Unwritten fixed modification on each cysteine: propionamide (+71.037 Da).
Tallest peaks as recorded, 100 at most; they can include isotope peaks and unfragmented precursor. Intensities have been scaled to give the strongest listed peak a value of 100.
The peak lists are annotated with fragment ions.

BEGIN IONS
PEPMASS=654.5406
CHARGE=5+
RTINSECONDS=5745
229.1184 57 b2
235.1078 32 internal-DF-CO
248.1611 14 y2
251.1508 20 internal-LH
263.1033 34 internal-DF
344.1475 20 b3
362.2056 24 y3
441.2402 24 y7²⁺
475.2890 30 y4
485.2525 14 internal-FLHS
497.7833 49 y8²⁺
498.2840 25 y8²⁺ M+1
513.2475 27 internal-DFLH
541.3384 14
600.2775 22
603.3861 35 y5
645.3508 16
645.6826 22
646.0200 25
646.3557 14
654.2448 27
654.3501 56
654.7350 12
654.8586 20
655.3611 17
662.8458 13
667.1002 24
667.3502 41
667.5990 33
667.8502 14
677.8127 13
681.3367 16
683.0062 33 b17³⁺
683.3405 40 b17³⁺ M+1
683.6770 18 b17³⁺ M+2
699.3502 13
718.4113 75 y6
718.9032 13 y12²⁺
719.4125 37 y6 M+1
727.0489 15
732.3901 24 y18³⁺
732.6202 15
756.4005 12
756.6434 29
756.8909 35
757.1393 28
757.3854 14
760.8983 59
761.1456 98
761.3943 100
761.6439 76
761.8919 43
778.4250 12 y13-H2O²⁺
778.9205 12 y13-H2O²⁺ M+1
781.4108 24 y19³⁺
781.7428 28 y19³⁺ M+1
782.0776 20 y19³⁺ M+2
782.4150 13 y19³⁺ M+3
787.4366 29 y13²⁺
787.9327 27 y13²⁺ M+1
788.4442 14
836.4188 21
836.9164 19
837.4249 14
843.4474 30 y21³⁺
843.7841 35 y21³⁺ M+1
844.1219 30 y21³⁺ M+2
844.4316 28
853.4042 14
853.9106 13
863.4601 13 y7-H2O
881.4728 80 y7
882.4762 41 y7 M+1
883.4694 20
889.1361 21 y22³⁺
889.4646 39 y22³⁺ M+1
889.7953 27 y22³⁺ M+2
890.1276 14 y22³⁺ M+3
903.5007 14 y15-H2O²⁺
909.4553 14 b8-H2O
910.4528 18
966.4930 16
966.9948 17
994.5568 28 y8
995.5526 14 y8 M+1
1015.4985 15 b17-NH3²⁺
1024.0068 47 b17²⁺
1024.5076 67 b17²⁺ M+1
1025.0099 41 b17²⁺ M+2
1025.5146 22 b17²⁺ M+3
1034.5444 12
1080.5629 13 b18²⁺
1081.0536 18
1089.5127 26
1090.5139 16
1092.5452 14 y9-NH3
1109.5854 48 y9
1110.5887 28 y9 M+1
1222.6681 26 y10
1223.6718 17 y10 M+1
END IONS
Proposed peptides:
  DLDFLHSVFQDQHLHTLLDLYDKINTK [confident]
Monoisotopic mass: 3267.6564 Da
Matched intensity: 56%
Bond coverage: 17 of 26
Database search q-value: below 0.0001
Organism: Homo sapiens
Neutral mass: 3267.667 Da
Residues whose order the peaks leave open: D1-L2, F4-L5, S7-V8, Q10-L14, T16-L17, T26-K27

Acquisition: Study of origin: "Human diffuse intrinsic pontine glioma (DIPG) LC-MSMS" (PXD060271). Sample: Homo sapiens. Protein digestion was performed with trypsin. The instrument was Q Exactive HF, and the fragmentation method was HCD.